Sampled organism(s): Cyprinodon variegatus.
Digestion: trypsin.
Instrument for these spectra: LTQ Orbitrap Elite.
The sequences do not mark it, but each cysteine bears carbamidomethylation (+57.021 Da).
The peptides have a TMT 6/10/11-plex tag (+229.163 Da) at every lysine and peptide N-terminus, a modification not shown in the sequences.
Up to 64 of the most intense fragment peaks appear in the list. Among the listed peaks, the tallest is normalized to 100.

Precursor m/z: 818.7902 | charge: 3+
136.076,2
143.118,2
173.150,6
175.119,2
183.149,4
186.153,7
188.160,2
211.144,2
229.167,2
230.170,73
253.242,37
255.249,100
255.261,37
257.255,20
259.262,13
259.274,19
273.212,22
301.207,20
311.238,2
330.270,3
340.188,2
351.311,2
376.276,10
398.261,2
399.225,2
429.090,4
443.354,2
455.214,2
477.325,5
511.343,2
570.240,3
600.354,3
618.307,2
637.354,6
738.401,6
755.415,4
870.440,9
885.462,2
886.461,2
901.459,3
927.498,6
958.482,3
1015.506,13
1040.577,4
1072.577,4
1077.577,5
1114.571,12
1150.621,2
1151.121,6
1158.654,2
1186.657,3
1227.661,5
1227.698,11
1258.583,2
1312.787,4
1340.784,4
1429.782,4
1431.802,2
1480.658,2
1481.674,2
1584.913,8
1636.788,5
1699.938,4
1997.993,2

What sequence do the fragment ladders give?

With a charge of 3+, the precursor at m/z 818.7902 amounts to 2453.349 Da as a neutral molecule.

The y-ion series, read from the C-terminus, with a start of 19.018 (water plus a proton):
y1 376.276: +357.258 = K(+229.16)
y2 477.325: +101.049 = T
y3 637.354: +160.029 = C(+57.02)
y4 738.401: +101.047 = T
y5 901.459: +163.058 = Y
y6 958.482: +57.023 = G
y7 1015.506: +57.024 = G
y8 1114.571: +99.065 = V
y9 1227.661: +113.090 = L/I
y10 1584.913: +357.252 = K(+229.16)
y11 1699.938: +115.025 = D
From the last y ion to the whole peptide (MH+): 754.42 = an unread stretch

Reading the b ions from the N-terminus, with a proton (1.007) as the start:
b1 301.207: +300.200 = A with the terminal +229.16
b2 398.261: +97.054 = P
b3 511.343: +113.082 = L/I
b5 755.415: +244.072 = maybe D + E, or M(+15.99) + P; order not shown
b6 870.440: +115.025 = D
b7 1227.698: +357.258 = K(+229.16)
b8 1340.784: +113.086 = L/I

Together the steps give APL(244.072 Da)DKLVGGYTCTK, with each open stretch written as its mass. L = Leu or Ile.

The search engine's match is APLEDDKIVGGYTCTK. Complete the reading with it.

244.072 = ED (calculated 244.070)
The whole peptide comes to 2453.344 Da, against 2453.349 measured.

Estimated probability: 99%
Peak assignments: [(136.076, "imm Y"), (230.170, "whole tag"), (273.212, "a1"), (301.207, "b1"), (340.188, "int PLE"), (376.276, "y1"), (398.261, "b2"), (455.214, "int PLED"), (477.325, "y2"), (511.343, "b3"), (570.240, "int PLEDD"), (637.354, "y3"), (738.401, "y4"), (755.415, "b5"), (870.440, "b6"), (901.459, "y5"), (927.498, "int PLEDDK"), (958.482, "y6"), (1015.506, "y7"), (1077.577, "y15(2+)"), (1114.571, "y8"), (1227.661, "y9"), (1227.698, "b7"), (1312.787, "a8"), (1340.784, "b8"), (1584.913, "y10"), (1699.938, "y11")]